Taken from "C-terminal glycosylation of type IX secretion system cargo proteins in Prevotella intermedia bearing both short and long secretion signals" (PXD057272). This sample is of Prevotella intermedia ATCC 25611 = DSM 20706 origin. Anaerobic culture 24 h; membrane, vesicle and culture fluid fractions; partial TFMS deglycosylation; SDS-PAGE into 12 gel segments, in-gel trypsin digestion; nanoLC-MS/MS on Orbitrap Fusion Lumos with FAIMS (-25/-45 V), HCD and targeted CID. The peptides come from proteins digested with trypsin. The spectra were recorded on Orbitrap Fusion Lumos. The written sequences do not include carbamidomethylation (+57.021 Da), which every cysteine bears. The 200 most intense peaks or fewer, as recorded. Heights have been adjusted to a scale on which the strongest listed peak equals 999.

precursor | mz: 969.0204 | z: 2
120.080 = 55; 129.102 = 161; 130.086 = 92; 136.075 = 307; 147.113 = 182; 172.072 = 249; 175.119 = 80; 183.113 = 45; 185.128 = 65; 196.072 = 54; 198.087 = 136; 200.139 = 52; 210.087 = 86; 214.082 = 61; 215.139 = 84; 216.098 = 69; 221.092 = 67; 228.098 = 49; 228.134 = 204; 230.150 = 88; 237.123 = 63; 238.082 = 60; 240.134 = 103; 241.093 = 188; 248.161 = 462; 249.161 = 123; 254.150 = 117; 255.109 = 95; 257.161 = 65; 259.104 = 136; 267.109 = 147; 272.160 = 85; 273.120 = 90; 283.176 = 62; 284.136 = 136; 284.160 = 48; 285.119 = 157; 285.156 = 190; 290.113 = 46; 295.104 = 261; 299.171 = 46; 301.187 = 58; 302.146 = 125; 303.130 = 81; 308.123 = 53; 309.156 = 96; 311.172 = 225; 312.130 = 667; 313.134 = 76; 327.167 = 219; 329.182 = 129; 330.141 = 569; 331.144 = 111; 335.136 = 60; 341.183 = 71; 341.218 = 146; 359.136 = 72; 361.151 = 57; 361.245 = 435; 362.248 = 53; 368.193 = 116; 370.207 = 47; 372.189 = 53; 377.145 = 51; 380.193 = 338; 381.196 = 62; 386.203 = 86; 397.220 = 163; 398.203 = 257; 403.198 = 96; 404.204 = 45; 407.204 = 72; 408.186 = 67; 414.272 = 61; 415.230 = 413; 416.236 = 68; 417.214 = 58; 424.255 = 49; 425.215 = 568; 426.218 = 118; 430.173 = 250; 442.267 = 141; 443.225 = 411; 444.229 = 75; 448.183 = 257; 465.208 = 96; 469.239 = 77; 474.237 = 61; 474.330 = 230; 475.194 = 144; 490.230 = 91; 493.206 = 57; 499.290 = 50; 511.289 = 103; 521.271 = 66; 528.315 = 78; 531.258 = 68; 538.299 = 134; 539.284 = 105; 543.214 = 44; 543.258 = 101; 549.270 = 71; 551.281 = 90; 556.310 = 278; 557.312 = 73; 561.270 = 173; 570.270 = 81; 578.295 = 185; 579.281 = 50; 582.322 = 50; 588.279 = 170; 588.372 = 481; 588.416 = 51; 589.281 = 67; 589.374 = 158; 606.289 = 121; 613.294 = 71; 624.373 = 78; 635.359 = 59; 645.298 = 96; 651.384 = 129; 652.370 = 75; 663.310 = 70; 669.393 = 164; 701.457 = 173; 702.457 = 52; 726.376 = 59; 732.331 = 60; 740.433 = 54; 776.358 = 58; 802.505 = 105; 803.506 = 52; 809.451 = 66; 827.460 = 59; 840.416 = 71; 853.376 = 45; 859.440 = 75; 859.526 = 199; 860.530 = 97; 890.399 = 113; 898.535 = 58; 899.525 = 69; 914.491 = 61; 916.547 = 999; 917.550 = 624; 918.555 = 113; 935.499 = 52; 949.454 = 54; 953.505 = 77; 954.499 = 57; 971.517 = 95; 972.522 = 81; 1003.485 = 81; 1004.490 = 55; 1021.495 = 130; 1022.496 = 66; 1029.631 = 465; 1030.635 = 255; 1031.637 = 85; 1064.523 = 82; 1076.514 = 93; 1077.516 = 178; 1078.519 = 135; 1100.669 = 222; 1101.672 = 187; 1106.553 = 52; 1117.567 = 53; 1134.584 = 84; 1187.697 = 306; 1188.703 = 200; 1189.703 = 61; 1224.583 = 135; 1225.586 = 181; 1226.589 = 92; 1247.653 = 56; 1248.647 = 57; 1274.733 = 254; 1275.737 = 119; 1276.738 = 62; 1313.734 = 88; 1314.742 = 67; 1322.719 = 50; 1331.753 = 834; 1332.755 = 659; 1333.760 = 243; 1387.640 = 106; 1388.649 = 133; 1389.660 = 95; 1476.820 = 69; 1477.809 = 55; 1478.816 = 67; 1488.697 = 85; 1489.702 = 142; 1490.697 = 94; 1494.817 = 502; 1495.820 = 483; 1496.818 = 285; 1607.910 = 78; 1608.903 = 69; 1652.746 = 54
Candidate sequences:
- GGGSALYGSSAIGGTINIITK	very strong, 99%
Mods: none; Formula: C84H141N23O29; Monoisotopic mass: 1936.0266 Da; Share of listed intensity explained: 63%; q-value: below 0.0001; Order not shown by the fragments: none
Assigned peaks:
916.55  y9
1331.75  y14
312.13  b5-H2O
1332.76  y14 13C
917.55  y9 13C
330.14  b5
425.22  b6-H2O
1494.82  y15
1495.82  y15 13C
588.37  y5
1029.63  y10
248.16  y2
361.25  y3
415.23  a6
443.23  b6
136.08  immonium Y
1187.70  y12
1496.82  y15 13C2
1030.64  y10 13C
1274.73  y13
172.07  b3
1333.76  y14 13C2
474.33  y4
311.17  int(TIN-H2O)
1100.67  y11
228.13  int(IN)
1188.70  y12 13C
859.53  y8
241.09  b4-H2O
1101.67  y11 13C
578.30  a7
147.11  y1
701.46  y6
588.28  b7-H2O
129.10  y1-H2O
589.37  y5 13C
341.22  int(INI)
442.27  int(TINI)
259.10  b4
198.09  int(GSA-H2O)
1021.50  b12
329.18  int(TIN)
302.15  a5
606.29  b7
1275.74  y13 13C
426.22  b6-H2O 13C
254.15  int(SAL-H2O)
918.56  y9 13C2
890.40  b11-H2O
331.14  b5 13C
802.51  y7
860.53  y8 13C
645.30  b8-H2O
130.09  y1-NH3
273.12  int(GGSA)
1313.73  y14-H2O
230.15  y2-H2O
386.20  int(GTIN)
1031.64  y10 13C2
272.16  int(SAL)
215.14  int(TI)
1003.49  b12-H2O
303.13  int(GSSA)
1607.91  y16
313.13  b5-H2O 13C
444.23  b6 13C
663.31  b8
899.53  y9-NH3
1608.90  y16 13C
216.10  int(GSA)
1476.82  y15-H2O
416.24  a6 13C
221.09  int(YG)
589.28  b7-H2O 13C
1314.74  y14-H2O 13C
1022.50  b12 13C
185.13  int(AL)
1276.74  y13 13C2
1189.70  y12 13C2
732.33  b9-H2O
898.54  y9-H2O
1004.49  b12-H2O 13C
308.12  int(YGS)
362.25  y3 13C
200.14  int(IN-CO)
803.51  y7 13C
702.46  y6 13C
290.11  int(YGS-H2O)
299.17  int(AIGG)